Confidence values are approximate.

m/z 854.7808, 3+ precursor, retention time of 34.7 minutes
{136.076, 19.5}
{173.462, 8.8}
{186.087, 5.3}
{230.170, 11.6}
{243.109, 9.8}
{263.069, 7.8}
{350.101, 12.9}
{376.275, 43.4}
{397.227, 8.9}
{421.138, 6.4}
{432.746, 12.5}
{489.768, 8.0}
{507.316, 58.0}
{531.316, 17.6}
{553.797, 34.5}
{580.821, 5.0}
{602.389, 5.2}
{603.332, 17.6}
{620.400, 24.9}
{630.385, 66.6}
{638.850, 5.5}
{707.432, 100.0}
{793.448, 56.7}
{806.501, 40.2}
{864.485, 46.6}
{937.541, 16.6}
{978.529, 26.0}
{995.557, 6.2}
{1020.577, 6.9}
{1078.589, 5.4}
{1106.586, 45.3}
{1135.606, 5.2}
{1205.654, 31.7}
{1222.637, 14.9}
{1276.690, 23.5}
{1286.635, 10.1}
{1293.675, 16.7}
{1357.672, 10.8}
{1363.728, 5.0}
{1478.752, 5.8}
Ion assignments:
mz,ion
376.28,y1 +K[TMT6plex]
507.32,y2 +M
620.40,y3 +L
707.43,y4 +S
806.50,y5 +V
937.54,y6 +M
1286.64,y9 +SDM[Oxidation]
1357.67,y10 +A
531.32,b3 +[TMT6plex]-GLM
630.39,b4 +V
793.45,b5 +Y
864.49,b6 +A
978.53,b7 +N
1106.59,b8 +Q
1205.65,b9 +V
1276.69,b10 +A
1363.73,b11 +S
1478.75,b12 +D
602.39,y3-H2O
1020.58,y7-CH4SO
1135.61,y8-CH4SO
1222.64,y9-CH4SO
1293.68,y10-CH4SO
1078.59,a8
186.09,internal AN
243.11,internal NQ
263.07,internal DM[Oxidation]
350.10,internal SDM[Oxidation]
421.14,internal ASDM[Oxidation]
136.08,imm Y
230.17,cleaved tag
Candidate sequences:
* [TMT6plex]-GLMVYANQVASDM[Oxidation]MVSLMK[TMT6plex] - fairly high
Mods: a TMT 6/10/11-plex tag on the N-terminus, oxidation on M13 and a TMT 6/10/11-plex tag on K19 | Chemical formula: C105[13C]8H190N24[15N]2O32S4 | Calculated monoisotopic mass: 2561.3131 Da | Precursor mass error: +2.9 ppm | Bond coverage: 16 of 18 | From protein: A-kinase anchor protein 4 (AKAP4, Q5JQC9) | Residues: 332-350 | Precursor neutral mass: 2561.321 Da

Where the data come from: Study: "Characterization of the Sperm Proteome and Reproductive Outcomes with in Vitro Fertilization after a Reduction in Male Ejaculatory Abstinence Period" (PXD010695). The specimen is from Homo sapiens. Experimental condition: material: sperm from semen; clinical group: normal. Protease: trypsin. Spectra were acquired by HCD fragmentation; the instrument was Orbitrap Fusion.